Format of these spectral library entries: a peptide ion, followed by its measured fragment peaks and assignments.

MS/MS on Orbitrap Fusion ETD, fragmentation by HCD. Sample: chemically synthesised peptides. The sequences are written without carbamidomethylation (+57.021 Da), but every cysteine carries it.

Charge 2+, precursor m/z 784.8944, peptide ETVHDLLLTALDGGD
110.071 10 imm(H)
115.050 7 int GG
120.081 11
134.045 41 y1
136.075 6
145.097 6 int TA-CO
157.134 13 int AL-CO
173.055 17 y2-H2O
173.092 17 int TA
185.129 16 int AL
191.066 37 y2
197.128 13
201.123 7 int TV
229.118 15 int DL
230.077 36 y3-H2O
248.087 32 y3
253.093 8 int HD
268.165 8 int LTA-H2O
286.139 12 int LDG
286.176 9 int LTA
297.155 6
300.155 15 int ALD
325.147 7
343.160 7 int LDGG
345.103 19 y4-H2O
357.176 6 int ALDG
363.114 43 y4
401.203 19 int TALD
458.180 12
461.254 6 b8++
467.222 11 b4
476.197 31 y5
479.260 6 int HDLL
493.768 15
502.773 46 b9-H2O++
511.780 12 b9++
524.300 8
529.787 5
538.293 23 b10-H2O++
547.227 14
564.242 19 b5-H2O
582.252 32 b5
648.280 14 y7
667.337 10 a6
677.325 25 b6-H2O
695.335 66 b6
780.427 12 a7
790.408 29 b7-H2O
808.419 100 b7
891.452 7
893.507 8 a8
903.494 18 b8-H2O
921.502 62 b8
962.498 13
978.521 5
986.534 12
1004.540 44 b9-H2O
1022.550 19 b9
1057.568 7
1075.578 46 b10-H2O
1093.588 24 b10
1206.681 7 b11
1207.671 7 b11 M+1
1321.699 7 b12
Confidence: almost certain

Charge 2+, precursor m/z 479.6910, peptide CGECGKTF
101.071 10
102.055 19 imm(E)
110.071 22
116.016 10
120.081 70 imm(F)
127.050 28
129.066 9
129.102 69
130.086 12
133.043 91 a1
133.061 10
136.076 20
144.011 11
147.112 20
155.081 10
159.076 10
166.086 89 y1
173.038 10
186.123 44 int GK
190.064 20 a2
201.033 26
218.059 78 b2
221.128 11
249.122 22 y2-H2O
267.134 86 y2
290.079 9 int EC
319.106 10 a3
329.091 14 b3-H2O
330.076 14
346.154 50 int CGK
347.101 100 b3
364.128 12
366.133 25
379.142 10
383.155 16
388.147 30 b7-H2O++
388.643 10 b7-H2O++ M+1
395.228 13 y3
397.151 40 b7++
415.716 32
434.237 17 y4-H2O
447.201 25 int CGKT
452.250 49 y4
457.189 10
470.236 11
470.682 46 precursor-H2O++
507.131 23 b4
558.234 9
564.155 16 b5
576.249 13
594.270 11 y5-H2O
612.279 65 y5
633.265 18
634.297 19
674.235 14 b6-H2O
692.244 30 b6
723.320 22
733.366 11
741.324 23 y6
757.275 9
776.271 14 b7-NH3
793.296 30 b7
798.343 49 y7
825.445 10
Confidence: almost certain

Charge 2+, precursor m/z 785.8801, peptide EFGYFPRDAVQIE
101.071 27 imm(Q)
110.071 17
120.081 45 imm(F)
129.102 17
136.076 74 imm(Y)
147.112 12
147.408 11
147.421 11
148.060 37 y1
175.119 15
178.217 16
183.149 15
193.097 7
197.127 7
211.145 7
214.156 11
225.123 6
228.133 6 int VQ
231.112 21
240.135 6
249.123 55 a2
249.156 7
259.107 35 b2-H2O
261.144 58 y2
277.117 19 b2
277.154 24
288.133 7
334.139 20 b3
359.202 12
368.157 6 int FGY
371.192 19 y3-H2O
390.242 23
391.241 28
451.196 25
469.205 12
479.193 21 b4-H2O
570.818 14
644.372 20
645.363 13
667.350 36 int PRDAVQ
742.376 7
757.464 21
814.423 27
870.542 21
910.461 6 y8-NH3
927.488 89 y8
957.468 11
994.439 6 b8-H2O
1006.505 6
1034.503 22
1065.487 31 b9-H2O
1074.559 54 y9
1075.548 13 y9 M+1
1083.497 16 b9
1136.544 13
1140.620 12
1154.557 28 a10
1164.543 36 b10-H2O
1182.553 65 b10
1237.615 7 y10
1282.621 28 a11
1292.600 26 b11-H2O
1294.640 31 y11
1310.612 100 b11
Confidence: almost certain

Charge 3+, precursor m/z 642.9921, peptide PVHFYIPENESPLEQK
102.055 6 imm(E)
110.071 14 imm(H)
120.080 17 imm(F)
129.102 15 y1-H2O
130.086 6 y1-NH3
136.076 31 imm(Y)
147.113 16 y1
147.415 9
178.206 5
178.223 6
183.149 5 int IP-CO
199.108 17 int PE-CO
211.144 6 int IP
226.082 5 int EN-H2O
227.103 25 int PE
228.135 4
244.093 10 int EN
258.146 13 y2-NH3
265.120 5
275.170 17 y2
285.134 5 int HF
293.113 14
307.680 13 y5++
308.665 17
334.185 21 b3
341.144 21 int PEN
365.207 11
371.190 12 int LEQ
386.204 11 y3-H2O
404.216 6 y3
412.197 14
427.731 5 b7++
448.196 5 int HFY
470.187 9 int PENE
481.256 27 b4
517.296 4 y4
561.284 12 int HFYI
575.258 9
576.779 16 y10-H2O++
577.273 23 y10-NH3++
585.783 50 y10++
586.298 28
614.351 73 y5
615.339 11
616.319 17
633.818 5 y11-NH3++
634.332 15
701.383 54 y6
729.404 17 a6
741.370 5
757.404 100 b6
830.425 15 y7
846.496 9
859.486 11
927.442 5 y8-NH3
944.470 39 y8
983.501 13 b8
987.537 11
993.557 18
1056.493 5 y9-NH3
1073.506 12 y9
1074.539 5
1153.552 12
1170.563 16 y10
Confidence: almost certain

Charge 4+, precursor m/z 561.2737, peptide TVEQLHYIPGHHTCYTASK
101.071 5 imm(Q)
110.071 12 imm(H)
128.107 4
129.102 8 y1-H2O
130.086 3 y1-NH3
136.076 4 imm(Y)
147.113 5 y1
147.417 2
155.117 3
173.128 100 a2
183.112 3 b2-H2O
201.123 21 b2
223.107 3
234.145 7 y2
240.097 3 int EQ-H2O
258.108 6 int EQ
305.182 3 y3
371.191 2 int EQL
414.211 4 int LHY
475.214 4 y8-H2O++
484.218 13 y8++
490.238 3
508.251 5 int EQLH
551.923 3
552.262 3 y5-NH3
552.745 5 y9++
557.931 5 y14+++
558.264 6 y14+++ M+1
595.624 4 y15+++
595.957 5 y15+++ M+1
620.782 6 y11-H2O++
629.785 35 y11++
632.305 3
632.633 10
638.310 4
653.300 3
669.316 10
671.310 4
675.319 55
675.653 78
675.756 2
681.322 73 y17+++
681.656 100 y17+++ M+1
686.328 8 y12++
708.352 3
708.675 4
714.346 18 y18+++
729.324 4 y6
766.388 3
767.857 12 y13++
784.394 7
827.381 3 y14-H2O++
830.373 11 y7
836.387 14 y14++
871.423 6 b7
892.932 4 y15++
893.427 8 y15++ M+1
896.403 3
905.423 2
939.918 2
948.921 3
967.423 7 y8
1075.532 3
1258.572 4 y11
Confidence: almost certain

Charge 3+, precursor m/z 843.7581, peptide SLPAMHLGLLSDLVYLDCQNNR
110.071 7 imm(H)
120.080 28
129.102 6
136.075 36 imm(Y)
147.113 6
147.399 7
147.412 14
147.424 9
147.439 6
147.453 6
169.097 6 int PA
173.128 34 a2
175.119 15 y1
178.214 25
185.164 7 int LV-CO
197.128 8
199.179 6 int LL-CO
201.123 20 b2
213.160 13 int LV
215.139 6
226.118 6
227.176 6 int LL
249.159 16
403.204 17 y3
417.245 9
518.268 73
531.266 6 y4
560.812 8 b11++
574.809 8
609.324 8 b12-H2O++
618.324 17 b12++
667.864 6
674.864 6 b13++
691.291 41 y5
720.386 6
739.093 6
739.416 6
789.291 6 y6-NH3
806.320 100 y6
826.445 35
827.433 33
833.478 13
834.462 6
919.405 66 y7
920.498 7 b9
1033.578 15 b10
1035.537 30
1042.512 6
1065.440 8 y8-NH3
1082.468 93 y8
1084.517 6
1097.604 6
1116.573 6
1122.622 8
1148.602 17
1181.540 29 y9
1217.633 9 b12-H2O
1235.656 32 b12
1236.637 20
1247.672 5
1248.662 6
1348.727 22 b13
1447.806 8 b14
1448.787 8 b14 M+1
Confidence: almost certain